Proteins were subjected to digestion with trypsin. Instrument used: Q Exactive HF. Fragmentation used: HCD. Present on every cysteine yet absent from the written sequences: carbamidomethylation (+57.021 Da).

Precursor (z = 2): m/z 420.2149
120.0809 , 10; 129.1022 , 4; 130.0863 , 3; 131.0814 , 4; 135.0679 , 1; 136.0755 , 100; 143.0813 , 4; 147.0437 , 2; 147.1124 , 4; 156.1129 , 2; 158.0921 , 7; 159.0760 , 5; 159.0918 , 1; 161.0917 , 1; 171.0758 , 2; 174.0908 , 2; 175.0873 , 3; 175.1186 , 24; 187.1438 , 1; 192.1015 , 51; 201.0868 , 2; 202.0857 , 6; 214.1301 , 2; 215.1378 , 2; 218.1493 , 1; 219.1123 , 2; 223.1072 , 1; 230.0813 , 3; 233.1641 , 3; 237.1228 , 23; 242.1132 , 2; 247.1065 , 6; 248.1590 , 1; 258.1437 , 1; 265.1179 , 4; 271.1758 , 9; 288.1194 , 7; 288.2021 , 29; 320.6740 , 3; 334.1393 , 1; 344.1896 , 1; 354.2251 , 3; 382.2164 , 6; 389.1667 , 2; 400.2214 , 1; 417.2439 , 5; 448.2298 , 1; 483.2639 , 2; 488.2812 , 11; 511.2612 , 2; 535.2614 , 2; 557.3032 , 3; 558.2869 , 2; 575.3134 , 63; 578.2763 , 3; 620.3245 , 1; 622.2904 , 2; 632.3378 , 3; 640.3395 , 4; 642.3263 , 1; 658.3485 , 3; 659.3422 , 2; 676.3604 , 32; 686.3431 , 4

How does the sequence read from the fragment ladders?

Precursor neutral mass is 838.415 Da (m/z 420.2149, charge state 2+).

The y-ion series, read from the C-terminus, with a start of 19.018 (water plus a proton):
y1 175.1186: +156.1008 = R
y2 288.2021: +113.0835 = L/I
y3 417.2439: +129.0418 = E
y4 488.2812: +71.0373 = A
y5 575.3134: +87.0322 = S
y6 676.3604: +101.0470 = T
Difference between MH+ and the last y ion: 163.06 = Y

YTSAELR, calculated mass 838.418 Da, is the peptide that was matched. Note that the steps do not separate L from I.

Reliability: 0.99
Marked peaks: int(SA-CO) = 131.0814 | Imm-Y = 136.0755 | y1-NH3 = 158.0921 | int(SA) = 159.0760 | y1 = 175.1186 | int(AE) = 201.0868 | a2 = 237.1228 | b2-H2O = 247.1065 | b2 = 265.1179 | y2-NH3 = 271.1758 | int(SAE) = 288.1194 | y2 = 288.2021 | b3-H2O = 334.1393 | int(TSAE) = 389.1667 | y3-NH3 = 400.2214 | y3 = 417.2439 | y4 = 488.2812 | y5-H2O = 557.3032 | y5-NH3 = 558.2869 | y5 = 575.3134 | y6-H2O = 658.3485 | y6 = 676.3604